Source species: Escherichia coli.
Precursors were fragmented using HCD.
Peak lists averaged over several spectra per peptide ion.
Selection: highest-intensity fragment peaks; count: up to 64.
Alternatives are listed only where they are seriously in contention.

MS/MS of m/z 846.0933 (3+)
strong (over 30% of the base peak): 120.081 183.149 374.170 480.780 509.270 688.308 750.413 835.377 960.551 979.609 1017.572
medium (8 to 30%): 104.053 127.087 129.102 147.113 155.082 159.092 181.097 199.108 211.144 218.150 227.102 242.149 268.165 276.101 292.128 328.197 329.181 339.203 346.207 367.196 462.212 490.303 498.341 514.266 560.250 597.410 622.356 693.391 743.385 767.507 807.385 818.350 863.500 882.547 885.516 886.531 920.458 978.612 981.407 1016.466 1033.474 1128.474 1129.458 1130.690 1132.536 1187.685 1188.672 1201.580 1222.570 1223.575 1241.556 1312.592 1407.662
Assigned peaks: 104.053 immonium M, 120.081 immonium F, 490.303 y9^2+, 498.341 y4, 597.410 y5, 767.507 y7, 882.547 y8, 920.458 y17-NH3^2+, 979.609 y9, 981.407 b9, 1128.474 b10, 1223.575 b11-H2O, 1241.556 b11, 1312.592 b12
Match: E(pyro)FGINHDADFLAMNPN(deam)GLVPLLR (0.90)
Chemical formula: C115H174N30O33S
Calculated mass: 2535.2580 Da
Order not shown by the fragments: E1-D9, M13-N14, G17-L18, P20-R23